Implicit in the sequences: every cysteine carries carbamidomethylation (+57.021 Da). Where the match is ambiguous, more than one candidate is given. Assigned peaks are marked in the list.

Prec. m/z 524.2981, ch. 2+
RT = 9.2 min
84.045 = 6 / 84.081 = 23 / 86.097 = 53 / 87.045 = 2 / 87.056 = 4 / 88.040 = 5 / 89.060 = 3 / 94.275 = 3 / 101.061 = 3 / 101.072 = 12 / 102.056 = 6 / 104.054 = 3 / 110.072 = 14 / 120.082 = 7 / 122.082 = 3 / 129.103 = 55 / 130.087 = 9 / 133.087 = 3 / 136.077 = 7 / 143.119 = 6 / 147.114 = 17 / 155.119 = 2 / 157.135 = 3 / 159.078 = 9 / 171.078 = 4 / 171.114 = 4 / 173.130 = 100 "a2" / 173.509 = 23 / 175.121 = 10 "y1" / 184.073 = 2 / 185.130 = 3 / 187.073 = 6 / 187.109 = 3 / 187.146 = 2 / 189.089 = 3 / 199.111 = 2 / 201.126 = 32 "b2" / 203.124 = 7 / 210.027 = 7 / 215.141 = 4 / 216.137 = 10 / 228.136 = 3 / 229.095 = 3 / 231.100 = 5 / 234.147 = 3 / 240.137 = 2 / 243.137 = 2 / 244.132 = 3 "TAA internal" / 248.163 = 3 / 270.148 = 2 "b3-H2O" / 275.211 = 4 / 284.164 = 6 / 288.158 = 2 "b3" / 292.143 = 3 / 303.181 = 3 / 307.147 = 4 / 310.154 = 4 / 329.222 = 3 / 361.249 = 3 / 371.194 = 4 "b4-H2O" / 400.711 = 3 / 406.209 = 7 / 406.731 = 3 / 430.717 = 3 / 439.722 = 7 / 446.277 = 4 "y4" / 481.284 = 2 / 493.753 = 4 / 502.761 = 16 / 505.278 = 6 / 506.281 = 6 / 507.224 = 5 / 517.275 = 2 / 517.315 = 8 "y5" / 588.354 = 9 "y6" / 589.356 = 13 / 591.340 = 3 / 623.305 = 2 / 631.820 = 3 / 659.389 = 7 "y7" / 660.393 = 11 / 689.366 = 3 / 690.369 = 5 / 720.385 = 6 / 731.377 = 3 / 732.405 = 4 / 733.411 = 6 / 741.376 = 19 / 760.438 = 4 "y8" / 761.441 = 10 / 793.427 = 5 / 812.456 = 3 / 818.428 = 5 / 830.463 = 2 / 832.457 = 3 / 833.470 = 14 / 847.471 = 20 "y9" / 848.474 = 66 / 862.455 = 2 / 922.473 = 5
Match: TVSTAAAATVR, probability 0.95
PTMs: none
Formula: C43H78N14O16
Specificity: one end was not made by the enzyme

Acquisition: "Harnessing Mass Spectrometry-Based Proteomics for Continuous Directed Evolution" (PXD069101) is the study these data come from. Sampled organism(s): Saccharomyces cerevisiae. Yeast OrthoRep populations carrying the Arabidopsis methionine synthases AtMS1 or AtMS2 were continuously evolved under rising selenomethionine in methionine-free medium. Label-free untargeted proteomics compared evolved with unevolved (starter) populations of each enzyme to assess target enzyme abundance and host methionine metabolic adaptation. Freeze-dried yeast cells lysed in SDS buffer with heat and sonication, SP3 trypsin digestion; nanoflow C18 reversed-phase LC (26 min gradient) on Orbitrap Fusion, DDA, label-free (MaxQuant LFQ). The sample: method: nano C18 LC, Orbitrap Fusion DDA, label-free. Proteolysis: trypsin. Fragment ions were generated by HCD.